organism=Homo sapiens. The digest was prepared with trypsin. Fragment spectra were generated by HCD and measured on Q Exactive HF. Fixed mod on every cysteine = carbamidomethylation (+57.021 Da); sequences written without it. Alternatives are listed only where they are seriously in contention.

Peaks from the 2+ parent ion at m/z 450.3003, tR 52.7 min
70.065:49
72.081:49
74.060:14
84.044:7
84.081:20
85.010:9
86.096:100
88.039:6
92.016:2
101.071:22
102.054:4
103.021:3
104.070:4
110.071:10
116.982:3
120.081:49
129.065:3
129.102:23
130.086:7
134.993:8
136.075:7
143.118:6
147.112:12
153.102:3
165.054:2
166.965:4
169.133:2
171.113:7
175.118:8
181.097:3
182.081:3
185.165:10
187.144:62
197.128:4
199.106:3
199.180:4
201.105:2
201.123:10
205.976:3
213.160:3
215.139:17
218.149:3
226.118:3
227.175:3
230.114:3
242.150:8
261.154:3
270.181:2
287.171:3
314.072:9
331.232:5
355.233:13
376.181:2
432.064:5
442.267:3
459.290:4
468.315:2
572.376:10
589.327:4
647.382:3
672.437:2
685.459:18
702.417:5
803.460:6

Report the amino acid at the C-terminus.
The residue is lysine (K).

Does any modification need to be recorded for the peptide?
No, nothing to report.

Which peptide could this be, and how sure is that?
TLLLQIAK (secure, 99%)

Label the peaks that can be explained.
  86.096 imm(L/I)
  187.144 a2
  129.102 y1-18
  101.071 imm(Q)
  84.081 imm(K-17)
  685.459 y6
  215.139 b2
  74.060 a1
  355.233 internal LLQ
  147.112 y1
  201.123 y2-17
  572.376 y5
  84.044 imm(Q-17)
  130.086 y1-17
  331.232 y3
  197.128 b2-18
  459.290 y4
  218.149 y2
  442.267 y4-17
  468.315 internal LLLQ